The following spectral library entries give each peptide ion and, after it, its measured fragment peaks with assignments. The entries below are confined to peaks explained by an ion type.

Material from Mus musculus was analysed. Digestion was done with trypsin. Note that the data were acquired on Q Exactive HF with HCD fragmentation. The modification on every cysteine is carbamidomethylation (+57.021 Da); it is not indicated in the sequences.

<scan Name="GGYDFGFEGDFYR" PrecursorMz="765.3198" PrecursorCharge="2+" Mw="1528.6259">
<mz>120.081 136.076 175.120 205.099 278.116 279.097 320.123 336.121 338.184 393.142 485.253 600.286 657.300 768.331 786.343 933.419 972.414 990.432 1137.503 1252.527</mz>
<relInt>27 91 12 4 12 21 3 5 4 21 28 3 35 3 33 27 3 100 39 25</relInt>
<label>"imm F" "imm Y" "y1" "int. FG" "b3" "int. YD" "int. DFG" "int. GYD" "y2" "b4" "y3" "y4" "y5" "y6-H2O" "y6" "y7" "y8-H2O" "y8" "y9" "y10"</label>
</scan>
Reliability: very high